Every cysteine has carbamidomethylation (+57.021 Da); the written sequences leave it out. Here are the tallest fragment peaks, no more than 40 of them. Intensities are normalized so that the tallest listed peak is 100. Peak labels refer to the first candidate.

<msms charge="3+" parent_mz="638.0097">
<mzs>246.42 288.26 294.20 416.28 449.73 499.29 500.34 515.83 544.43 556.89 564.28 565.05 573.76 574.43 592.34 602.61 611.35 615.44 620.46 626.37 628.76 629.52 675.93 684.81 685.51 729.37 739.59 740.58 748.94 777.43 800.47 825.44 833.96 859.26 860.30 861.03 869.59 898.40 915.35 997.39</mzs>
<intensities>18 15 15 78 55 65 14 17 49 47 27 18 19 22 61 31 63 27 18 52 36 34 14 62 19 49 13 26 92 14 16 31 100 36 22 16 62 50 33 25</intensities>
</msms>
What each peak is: 416.28: y4 | 449.73: b9(2+) | 499.29: b5 or b10(2+) | 544.43: y5 | 556.89: b11(2+) | 592.34: b12(2+) | 615.44: y6 | 675.93: b14-18(2+) | 684.81: b14(2+) | 729.37: y7 | 748.94: b15(2+) | 777.43: b16(2+) | 800.47: y8 | 833.96: y16(2+) or b17(2+) | 869.59: b18(2+) | 898.40: b9 | 915.35: y9 | 997.39: b10
Sequence: ASSRPSQLAVDANAQGLAR
Confidence in the match: 99%
PTMs: none
Chemical formula: C78H134N28O28
Precursor mass error: +7.9 ppm
Share of listed intensity explained: 62%
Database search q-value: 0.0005
Precursor neutral mass: 1911.007 Da
Residues whose order the peaks leave open: A1-A9, L17-A18

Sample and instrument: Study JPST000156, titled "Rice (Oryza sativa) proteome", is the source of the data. Sample species: Oryza sativa. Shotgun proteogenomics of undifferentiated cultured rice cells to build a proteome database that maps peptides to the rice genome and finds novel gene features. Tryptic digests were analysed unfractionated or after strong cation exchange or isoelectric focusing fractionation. Sample details: material: undifferentiated cultured cells; extract: tryptic digest; fraction: IEF fraction 5. Protein digestion was performed with trypsin. Acquired on LTQ Orbitrap. Fragment masses are of low resolution, good to about 0.5 m/z.